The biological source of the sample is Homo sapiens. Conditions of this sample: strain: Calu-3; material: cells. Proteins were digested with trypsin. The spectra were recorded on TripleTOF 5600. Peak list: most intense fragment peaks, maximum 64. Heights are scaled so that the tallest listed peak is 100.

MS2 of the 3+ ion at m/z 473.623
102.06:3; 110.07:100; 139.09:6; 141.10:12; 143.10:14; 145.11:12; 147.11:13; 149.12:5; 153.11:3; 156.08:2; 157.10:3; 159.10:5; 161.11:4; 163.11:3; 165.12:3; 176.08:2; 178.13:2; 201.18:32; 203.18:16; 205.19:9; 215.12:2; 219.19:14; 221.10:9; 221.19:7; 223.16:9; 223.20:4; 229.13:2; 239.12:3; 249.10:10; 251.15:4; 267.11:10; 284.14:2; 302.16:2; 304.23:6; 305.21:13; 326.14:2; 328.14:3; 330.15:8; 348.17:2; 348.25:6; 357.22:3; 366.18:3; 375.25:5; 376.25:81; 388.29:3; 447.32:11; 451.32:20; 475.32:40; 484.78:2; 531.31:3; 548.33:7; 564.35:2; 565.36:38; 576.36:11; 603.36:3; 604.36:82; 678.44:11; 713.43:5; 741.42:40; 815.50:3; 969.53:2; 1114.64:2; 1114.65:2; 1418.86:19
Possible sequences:
1. [+304.2054]-AVEHINK[+304.2054] [almost certain, 99%]
Elemental formula: C49[13C]14H107N17[15N]2O17; Share of listed intensity explained: 67%; Backbone bonds with an ion: 6 of 6; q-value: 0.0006; Protein: Alpha-enolase (ENO1, P06733); Species: Homo sapiens; Observed mass: 1417.847 Da; Order not shown by the fragments: none
Assignments: 451.32 y1, 565.36 y2, 678.44 y3, 815.50 y4, 376.25 b1, 475.32 b2, 604.36 b3, 741.42 b4, 484.78 b6^2+, 548.33 y2-17, 348.25 a1, 447.32 a2, 576.36 a3, 713.43 a4, 1418.86 precursor, 239.12 internal-EH-28, 249.10 internal-EH-18, 267.11 internal-EH, 102.06 imm(E), 110.07 imm(H), 305.21 tag ion